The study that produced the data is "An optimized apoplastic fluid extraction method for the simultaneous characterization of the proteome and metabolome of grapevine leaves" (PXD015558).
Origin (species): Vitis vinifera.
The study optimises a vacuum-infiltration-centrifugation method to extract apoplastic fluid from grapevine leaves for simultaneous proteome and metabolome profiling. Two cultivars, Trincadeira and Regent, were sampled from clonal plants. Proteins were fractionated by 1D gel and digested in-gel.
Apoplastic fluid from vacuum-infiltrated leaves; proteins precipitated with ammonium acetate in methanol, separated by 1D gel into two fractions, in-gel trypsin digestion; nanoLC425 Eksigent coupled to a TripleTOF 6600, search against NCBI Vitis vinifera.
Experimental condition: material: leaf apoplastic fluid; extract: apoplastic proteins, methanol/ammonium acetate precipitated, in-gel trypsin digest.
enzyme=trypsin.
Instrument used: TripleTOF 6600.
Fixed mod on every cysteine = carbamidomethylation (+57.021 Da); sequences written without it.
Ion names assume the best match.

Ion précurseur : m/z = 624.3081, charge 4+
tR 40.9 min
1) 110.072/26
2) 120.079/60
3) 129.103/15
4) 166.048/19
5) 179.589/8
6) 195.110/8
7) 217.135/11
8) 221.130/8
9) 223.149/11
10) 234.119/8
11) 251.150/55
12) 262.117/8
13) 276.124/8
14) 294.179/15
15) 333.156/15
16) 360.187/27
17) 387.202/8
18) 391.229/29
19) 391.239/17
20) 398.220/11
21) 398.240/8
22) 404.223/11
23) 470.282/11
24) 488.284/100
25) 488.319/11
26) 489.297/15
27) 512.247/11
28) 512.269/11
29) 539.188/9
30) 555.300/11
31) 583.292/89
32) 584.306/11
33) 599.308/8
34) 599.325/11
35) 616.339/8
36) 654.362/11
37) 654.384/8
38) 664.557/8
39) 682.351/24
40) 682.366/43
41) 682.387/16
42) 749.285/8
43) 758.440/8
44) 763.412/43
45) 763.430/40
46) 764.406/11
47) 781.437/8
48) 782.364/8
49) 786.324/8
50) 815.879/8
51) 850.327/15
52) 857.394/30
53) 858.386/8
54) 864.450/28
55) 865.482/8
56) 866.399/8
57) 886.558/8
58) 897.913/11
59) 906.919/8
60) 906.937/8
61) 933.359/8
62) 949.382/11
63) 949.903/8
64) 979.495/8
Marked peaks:
- 294.179: y2 +FK
- 391.229: y3 +P
- 488.284: y4 +P
- 616.339: y5 +Q
- 763.412: y6 +F
- 864.450: y7 +T
- 979.495: y8 +D
- 857.394: y14^2
- 906.919: y15^2 +V
- 251.150: b2 +LH
- 398.220: b3 +F
- 512.269: b4 +N
- 583.292: b5 +A
- 682.366: b6 +V
- 781.437: b7 +V
- 815.879: b14^2
- 866.399: b15^2 +T
- 129.103: y1-H2O
- 470.282: y4-H2O
- 599.325: y5-NH3
- 897.913: y15-H2O^2
- 763.430: b7-H2O
- 764.406: b7-NH3
- 223.149: a2
- 555.300: a5
- 654.362: a6
- 195.110: int PP
- 234.119: int FN-CO
- 262.117: int FN
- 333.156: int FNA
- 110.072: imm. H
- 120.079: imm. F
Best hit: LHFNAVVTKQDM[+15.9949]DDTFQPPFK
Match confidence: 99%
Molecular formula: C113H168N28O34S
Precursor error: +1.4 ppm
Explained intensity: 68%
Cleavages seen: 13 of 20
Order not shown by the fragments: L1-H2, T8-D13, F20-K21